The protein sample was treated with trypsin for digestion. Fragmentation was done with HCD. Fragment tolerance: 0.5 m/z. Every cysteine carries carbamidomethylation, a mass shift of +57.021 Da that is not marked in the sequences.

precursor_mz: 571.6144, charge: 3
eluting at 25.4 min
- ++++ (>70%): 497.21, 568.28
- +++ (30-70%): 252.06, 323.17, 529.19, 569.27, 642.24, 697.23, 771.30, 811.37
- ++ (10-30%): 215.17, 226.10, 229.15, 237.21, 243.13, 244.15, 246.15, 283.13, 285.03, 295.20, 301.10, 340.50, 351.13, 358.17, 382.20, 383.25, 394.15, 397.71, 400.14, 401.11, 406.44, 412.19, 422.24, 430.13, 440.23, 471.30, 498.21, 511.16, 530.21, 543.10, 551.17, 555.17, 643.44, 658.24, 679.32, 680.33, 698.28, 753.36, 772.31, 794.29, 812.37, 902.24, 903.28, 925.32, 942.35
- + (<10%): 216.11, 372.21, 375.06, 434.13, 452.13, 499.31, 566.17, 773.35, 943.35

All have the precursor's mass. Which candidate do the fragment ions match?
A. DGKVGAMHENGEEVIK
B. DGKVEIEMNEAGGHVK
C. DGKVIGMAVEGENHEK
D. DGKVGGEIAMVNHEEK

Answer: B

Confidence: almost certain
Peak assignments: {"246.15": "y2", "301.10": "b3", "383.25": "y3", "400.14": "b4", "406.44": "y8++", "440.23": "y4", "452.13": "b8++", "497.21": "y5", "498.21": "y5 isotope", "511.16": "b5-H2O", "529.19": "b5", "530.21": "b5 isotope", "568.28": "y6", "569.27": "y6 isotope", "642.24": "b6", "679.32": "y7-H2O", "697.23": "y7", "753.36": "b7-H2O", "771.30": "b7", "772.31": "b7 isotope", "811.37": "y8", "942.35": "y9", "943.35": "y9 isotope"}